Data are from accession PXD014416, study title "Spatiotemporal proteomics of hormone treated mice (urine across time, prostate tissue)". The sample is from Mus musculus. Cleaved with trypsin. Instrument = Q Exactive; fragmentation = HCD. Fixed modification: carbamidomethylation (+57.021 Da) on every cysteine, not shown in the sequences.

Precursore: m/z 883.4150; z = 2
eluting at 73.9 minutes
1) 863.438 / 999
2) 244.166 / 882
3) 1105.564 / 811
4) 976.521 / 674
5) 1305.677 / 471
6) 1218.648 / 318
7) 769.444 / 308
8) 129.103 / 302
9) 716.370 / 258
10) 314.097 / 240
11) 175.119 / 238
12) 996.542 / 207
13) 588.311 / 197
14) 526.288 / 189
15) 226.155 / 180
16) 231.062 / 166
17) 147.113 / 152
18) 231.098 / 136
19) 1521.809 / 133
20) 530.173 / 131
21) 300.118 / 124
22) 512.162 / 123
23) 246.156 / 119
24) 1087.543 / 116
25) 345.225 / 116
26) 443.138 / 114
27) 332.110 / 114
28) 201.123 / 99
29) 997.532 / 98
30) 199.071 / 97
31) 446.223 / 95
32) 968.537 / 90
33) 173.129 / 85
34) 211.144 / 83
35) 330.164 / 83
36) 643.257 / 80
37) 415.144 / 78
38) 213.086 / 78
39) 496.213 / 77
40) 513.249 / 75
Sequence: DDTESLEIFQNEVAR
Confidence: confident, 99%
Mods: none | From protein: Endoplasmic reticulum resident protein 44 (Erp44, Q9D1Q6) | Position in protein: 271-285 | Protein's organism: Mus musculus | Precursor neutral mass: 1764.815 Da | Residues the ladder does not order: N11-E12
Fragment annotation:
175.119,y1
246.156,y2
345.225,y3
588.311,y5
716.370,y6
863.438,y7
976.521,y8
1105.564,y9
1218.648,y10
1305.677,y11
231.062,b2
332.110,b3
314.097,b3-H2O
443.138,b4-H2O
530.173,b5-H2O
643.257,b6-H2O
173.129,internal SL-CO
201.123,internal SL
213.086,internal TE-H2O
231.098,internal TE
330.164,internal ESL